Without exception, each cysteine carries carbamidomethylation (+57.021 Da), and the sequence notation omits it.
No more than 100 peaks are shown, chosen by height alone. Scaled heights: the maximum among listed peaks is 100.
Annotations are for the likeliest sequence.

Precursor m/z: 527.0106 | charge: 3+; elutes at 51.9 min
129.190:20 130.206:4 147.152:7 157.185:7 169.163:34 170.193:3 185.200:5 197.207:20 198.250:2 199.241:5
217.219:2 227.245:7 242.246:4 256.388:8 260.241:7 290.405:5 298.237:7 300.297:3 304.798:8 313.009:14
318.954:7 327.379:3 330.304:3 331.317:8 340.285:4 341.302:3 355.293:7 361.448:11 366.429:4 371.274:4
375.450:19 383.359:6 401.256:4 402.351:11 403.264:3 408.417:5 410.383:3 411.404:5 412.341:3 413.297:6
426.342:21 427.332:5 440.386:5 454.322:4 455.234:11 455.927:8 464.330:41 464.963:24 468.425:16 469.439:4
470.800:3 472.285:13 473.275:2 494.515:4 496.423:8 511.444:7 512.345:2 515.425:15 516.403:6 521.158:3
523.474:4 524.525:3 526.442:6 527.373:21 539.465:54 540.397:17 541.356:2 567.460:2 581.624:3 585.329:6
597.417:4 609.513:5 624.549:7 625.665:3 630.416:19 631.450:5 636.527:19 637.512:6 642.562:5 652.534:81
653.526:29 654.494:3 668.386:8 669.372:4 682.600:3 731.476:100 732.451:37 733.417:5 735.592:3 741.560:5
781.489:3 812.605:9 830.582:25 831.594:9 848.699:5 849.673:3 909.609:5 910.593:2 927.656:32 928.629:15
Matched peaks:
830.582,b8-H2O
Proposed peptide: ALKILIPVTDLAAIK (tentative, 60%)
Precursor neutral mass: 1578.010 Da

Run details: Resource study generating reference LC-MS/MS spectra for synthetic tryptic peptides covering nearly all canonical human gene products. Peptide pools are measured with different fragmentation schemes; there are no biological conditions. The sample: run type: standard. Fragmentation mode: HCD. Sample: chemically synthesised peptides.